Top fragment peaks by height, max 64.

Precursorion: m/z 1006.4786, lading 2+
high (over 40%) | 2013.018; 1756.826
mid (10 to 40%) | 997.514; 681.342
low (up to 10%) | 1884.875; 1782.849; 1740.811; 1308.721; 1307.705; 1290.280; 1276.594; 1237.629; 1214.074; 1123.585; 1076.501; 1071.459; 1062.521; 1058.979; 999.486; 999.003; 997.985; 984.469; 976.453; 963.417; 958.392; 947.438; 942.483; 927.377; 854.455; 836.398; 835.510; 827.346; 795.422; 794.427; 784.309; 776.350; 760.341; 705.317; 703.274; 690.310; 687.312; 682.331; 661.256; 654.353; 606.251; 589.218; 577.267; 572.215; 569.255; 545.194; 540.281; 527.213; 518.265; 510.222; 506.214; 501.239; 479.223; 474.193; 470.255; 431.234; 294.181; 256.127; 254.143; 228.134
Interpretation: (+26)-TQPTDEEMLFIYSHFK
Probability correct: 90%
PTMs: an acetaldehyde adduct on the N-terminus; Intensity explained: 43%; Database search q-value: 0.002; Residues the ladder does not order: P3-D5, F15-K16
Ion assignments: 294.181 = y2, 431.234 = y3, 518.265 = y4, 681.342 = y5, 794.427 = y6, 1756.826 = y14, 1884.875 = y15, 256.127 = b2, 569.255 = b5, 827.346 = b7, 958.392 = b8, 1071.459 = b9, 501.239 = y4-NH3, 228.134 = a2, 572.215 = int. PTDEE

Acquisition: The sample was obtained from Mus musculus. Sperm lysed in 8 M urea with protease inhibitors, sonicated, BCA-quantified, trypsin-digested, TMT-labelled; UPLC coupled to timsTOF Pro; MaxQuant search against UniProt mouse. Sample details: material: sperm from caudal epididymis; time: 8 weeks old; multiplexed genotypes: Tmem232 knockout and wild type. The digestion used trypsin. Instrument | timsTOF Pro. The software merged each recognised isotope cluster into one peak at charge 1.